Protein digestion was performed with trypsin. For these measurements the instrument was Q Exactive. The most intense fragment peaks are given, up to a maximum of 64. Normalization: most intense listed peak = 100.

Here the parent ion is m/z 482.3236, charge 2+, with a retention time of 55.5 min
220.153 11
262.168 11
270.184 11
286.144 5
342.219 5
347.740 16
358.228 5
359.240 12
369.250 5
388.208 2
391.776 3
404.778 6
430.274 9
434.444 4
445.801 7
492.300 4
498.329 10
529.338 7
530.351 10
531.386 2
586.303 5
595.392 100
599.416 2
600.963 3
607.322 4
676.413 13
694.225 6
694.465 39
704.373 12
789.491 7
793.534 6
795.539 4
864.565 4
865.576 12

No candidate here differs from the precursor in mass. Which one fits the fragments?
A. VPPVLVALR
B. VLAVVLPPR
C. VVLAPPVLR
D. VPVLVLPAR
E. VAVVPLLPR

E. Matched b and y ions per candidate: 2 for A, 1 for B, 1 for C, 1 for D and 7 for E.

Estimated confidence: 98%
Assigned peaks:
b3 270.184
y6^2 347.740
b4 369.250
y5 595.392
y6 694.465
y7 793.534
y8 864.565